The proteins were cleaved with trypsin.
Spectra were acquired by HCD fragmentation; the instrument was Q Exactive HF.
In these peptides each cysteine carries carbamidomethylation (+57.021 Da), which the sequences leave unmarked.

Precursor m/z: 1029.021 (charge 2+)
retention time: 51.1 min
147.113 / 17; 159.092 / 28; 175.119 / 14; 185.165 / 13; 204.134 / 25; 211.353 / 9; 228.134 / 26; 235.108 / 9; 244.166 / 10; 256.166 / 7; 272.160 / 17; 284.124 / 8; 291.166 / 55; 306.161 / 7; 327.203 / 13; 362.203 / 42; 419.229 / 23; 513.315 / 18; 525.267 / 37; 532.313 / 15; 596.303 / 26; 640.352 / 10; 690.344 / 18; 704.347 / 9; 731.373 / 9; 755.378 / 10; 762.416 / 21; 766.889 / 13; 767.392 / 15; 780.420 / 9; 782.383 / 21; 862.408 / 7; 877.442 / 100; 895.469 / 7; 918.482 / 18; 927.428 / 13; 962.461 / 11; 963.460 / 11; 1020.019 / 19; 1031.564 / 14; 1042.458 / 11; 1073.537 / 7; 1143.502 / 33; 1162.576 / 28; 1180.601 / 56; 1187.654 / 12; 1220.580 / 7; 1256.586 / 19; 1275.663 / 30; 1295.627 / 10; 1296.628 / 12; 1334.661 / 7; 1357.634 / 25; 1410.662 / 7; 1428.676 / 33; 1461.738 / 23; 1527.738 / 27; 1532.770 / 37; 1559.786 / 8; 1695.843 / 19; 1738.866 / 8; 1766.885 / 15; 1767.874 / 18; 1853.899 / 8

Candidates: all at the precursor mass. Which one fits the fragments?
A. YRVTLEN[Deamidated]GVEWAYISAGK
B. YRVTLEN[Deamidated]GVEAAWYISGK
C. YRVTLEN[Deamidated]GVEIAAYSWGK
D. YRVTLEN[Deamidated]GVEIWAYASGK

Answer: D

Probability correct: 0.99
Peaks accounted for:
m/z 147.113: y1
m/z 204.134: y2
m/z 291.166: y3
m/z 362.203: y4
m/z 525.267: y5
m/z 596.303: y6
m/z 782.383: y7
m/z 895.469: y8
m/z 1180.601: y11
m/z 1295.627: y12
m/z 762.416: b6
m/z 877.442: b7
m/z 1162.576: b10
m/z 1275.663: b11
m/z 1461.738: b12
m/z 731.373: b12++
m/z 1532.770: b13
m/z 766.889: b13++
m/z 1695.843: b14
m/z 1766.885: b15
m/z 1853.899: b16
m/z 1020.019: precursor-H2O++
m/z 235.108: internal AY
m/z 159.092: Imm-W
m/z 767.392: b13++ isotope
m/z 1296.628: y12 isotope
m/z 1767.874: b15 isotope